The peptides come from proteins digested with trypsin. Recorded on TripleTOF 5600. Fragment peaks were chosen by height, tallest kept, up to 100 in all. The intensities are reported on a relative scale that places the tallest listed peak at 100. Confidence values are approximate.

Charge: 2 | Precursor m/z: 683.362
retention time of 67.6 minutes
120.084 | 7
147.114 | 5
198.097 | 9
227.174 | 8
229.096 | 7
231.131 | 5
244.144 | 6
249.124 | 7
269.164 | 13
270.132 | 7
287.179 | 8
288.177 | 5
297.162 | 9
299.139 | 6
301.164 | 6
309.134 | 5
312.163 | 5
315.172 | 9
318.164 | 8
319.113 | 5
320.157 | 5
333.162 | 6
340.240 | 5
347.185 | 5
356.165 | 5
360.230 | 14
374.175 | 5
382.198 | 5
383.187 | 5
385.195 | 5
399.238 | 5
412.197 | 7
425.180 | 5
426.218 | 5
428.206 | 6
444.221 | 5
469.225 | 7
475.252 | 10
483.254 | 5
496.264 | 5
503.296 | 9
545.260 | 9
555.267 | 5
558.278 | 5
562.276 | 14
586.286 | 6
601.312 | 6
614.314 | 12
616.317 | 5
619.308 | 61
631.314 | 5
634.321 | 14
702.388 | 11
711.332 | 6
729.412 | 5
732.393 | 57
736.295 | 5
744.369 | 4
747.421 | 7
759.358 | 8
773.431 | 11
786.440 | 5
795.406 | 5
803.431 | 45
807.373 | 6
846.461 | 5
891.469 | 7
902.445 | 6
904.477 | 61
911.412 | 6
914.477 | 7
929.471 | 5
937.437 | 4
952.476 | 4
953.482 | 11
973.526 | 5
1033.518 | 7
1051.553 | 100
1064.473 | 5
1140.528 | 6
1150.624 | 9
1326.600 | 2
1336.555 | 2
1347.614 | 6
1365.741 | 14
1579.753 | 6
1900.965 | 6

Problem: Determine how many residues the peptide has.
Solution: 15 residues long.

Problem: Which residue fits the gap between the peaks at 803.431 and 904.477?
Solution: The difference is 101.046, which corresponds to threonine (T), residue mass 101.048.

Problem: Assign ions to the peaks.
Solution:
| m/z | ion |
|---|---|
| 120.084 | F immonium |
| 147.114 | y1 |
| 249.124 | internal FT |
| 297.162 | b4-H2O |
| 315.172 | b4 |
| 360.230 | y4 |
| 444.221 | b5-H2O |
| 475.252 | y5 |
| 545.260 | y6-NH3 |
| 562.276 | y6 |
| 616.317 | b7-H2O |
| 619.308 | y7 |
| 634.321 | b7 |
| 729.412 | b8-H2O |
| 732.393 | y8 |
| 747.421 | b8 |
| 803.431 | y9 |
| 891.469 | b10 |
| 904.477 | y10 |
| 1033.518 | y11-H2O |
| 1051.553 | y11 |
| 1150.624 | y12 |

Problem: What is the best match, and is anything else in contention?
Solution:
1. AGSVFTALGSDGGVK	0.99

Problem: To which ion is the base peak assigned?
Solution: The signal at m/z 1051.553 is annotated y11: the last 11 residues (FTALGSDGGVK), charge 1+.

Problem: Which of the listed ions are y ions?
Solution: y1, y4, y5, y6, y7, y8, y9, y10, y11 and y12.

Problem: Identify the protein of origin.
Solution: AT4g27450/F27G19_50 (At4g27450, Q93V62), residues 144 to 158.